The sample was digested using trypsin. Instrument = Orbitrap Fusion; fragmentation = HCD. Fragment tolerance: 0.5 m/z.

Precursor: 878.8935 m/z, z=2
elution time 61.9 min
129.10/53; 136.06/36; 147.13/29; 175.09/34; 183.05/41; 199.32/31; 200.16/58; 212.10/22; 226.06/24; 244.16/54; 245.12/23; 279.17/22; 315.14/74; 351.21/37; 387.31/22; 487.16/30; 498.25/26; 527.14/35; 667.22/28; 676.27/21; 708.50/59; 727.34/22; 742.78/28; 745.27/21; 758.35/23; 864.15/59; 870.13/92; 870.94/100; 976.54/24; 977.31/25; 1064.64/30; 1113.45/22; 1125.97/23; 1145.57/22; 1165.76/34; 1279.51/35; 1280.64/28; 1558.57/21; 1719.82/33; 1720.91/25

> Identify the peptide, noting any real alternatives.
AQDYDTSVPNWEFGK, probability 99%

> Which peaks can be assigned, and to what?
129.10 [y1-H2O]; 136.06 [immonium Y]; 147.13 [y1]; 183.05 [b2-NH3]; 200.16 [b2]; 315.14 [b3]; 351.21 [y3]; 676.27 [b6-H2O]; 870.13 [precursor-H2O++]; 976.54 [y8]; 977.31 [b9]; 1279.51 [y11]; 1280.64 [y11 M+1]